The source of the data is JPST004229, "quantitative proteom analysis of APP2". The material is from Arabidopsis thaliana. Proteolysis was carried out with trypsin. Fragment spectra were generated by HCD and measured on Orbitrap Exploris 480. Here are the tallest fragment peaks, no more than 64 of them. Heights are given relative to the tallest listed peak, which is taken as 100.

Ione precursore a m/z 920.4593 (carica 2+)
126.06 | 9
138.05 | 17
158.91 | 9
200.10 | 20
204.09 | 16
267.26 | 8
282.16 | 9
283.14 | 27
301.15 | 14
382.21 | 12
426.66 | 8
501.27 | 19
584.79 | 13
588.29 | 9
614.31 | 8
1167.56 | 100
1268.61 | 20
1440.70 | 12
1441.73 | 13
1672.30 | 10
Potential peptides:
- AQTVTATPPANEASPEQK - 0.90
Modified residues: none | Theoretical neutral mass: 1838.9010 Da | Precursor error: +1.6 ppm | Explained intensity: 66% | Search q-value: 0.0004 | Neutral mass: 1838.904 Da | Order not fixed by the main ion series: A1-Q2, P8-A13, S14-K18
Matched peaks: 1167.56 y11; 283.14 b3-H2O; 200.10 b2; 1268.61 y12; 501.27 b5; 301.15 b3; 1440.70 y14; 382.21 b4-H2O; 588.29 y5